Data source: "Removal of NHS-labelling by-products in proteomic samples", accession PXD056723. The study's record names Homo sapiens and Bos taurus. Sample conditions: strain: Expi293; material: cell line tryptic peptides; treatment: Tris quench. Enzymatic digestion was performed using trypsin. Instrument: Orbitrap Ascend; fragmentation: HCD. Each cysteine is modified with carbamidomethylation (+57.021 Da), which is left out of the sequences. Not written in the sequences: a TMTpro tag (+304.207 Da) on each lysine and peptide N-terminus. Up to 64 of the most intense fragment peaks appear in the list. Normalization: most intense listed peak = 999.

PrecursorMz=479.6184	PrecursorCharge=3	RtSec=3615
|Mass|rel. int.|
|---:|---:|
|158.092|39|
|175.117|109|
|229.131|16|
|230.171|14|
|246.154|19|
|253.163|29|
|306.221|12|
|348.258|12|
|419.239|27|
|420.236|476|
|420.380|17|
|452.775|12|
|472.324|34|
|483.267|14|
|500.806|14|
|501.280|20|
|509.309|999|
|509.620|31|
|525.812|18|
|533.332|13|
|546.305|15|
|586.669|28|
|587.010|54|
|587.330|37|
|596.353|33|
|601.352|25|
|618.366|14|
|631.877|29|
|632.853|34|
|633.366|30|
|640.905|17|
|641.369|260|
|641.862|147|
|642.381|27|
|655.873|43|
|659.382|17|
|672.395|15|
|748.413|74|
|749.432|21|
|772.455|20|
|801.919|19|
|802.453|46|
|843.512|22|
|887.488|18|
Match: DIRFELLAR (0.99)
PTMs: only the fixed ones
Elemental formula: C59[13C]7H110N16[15N]2O17
Calculated monoisotopic mass: 1435.8472 Da
Error: -9.6 ppm
Protein: 26S proteasome regulatory subunit 7 (PSMC2, P35998)
Protein's organism: Homo sapiens
Order not shown by the fragments: R3-F4
Annotation: 175.117 = y1+, 246.154 = y2+, 472.324 = y4+, 601.352 = y5+, 452.775 = y7++, 509.309 = y8++, 420.236 = b1+, 533.332 = b2+, 483.267 = b5++, 596.353 = b7++, 631.877 = b8++, 158.092 = y1-NH3+, 229.131 = y2-NH3+, 887.488 = y7-NH3+, 500.806 = y8-NH3++, 672.395 = b3-NH3+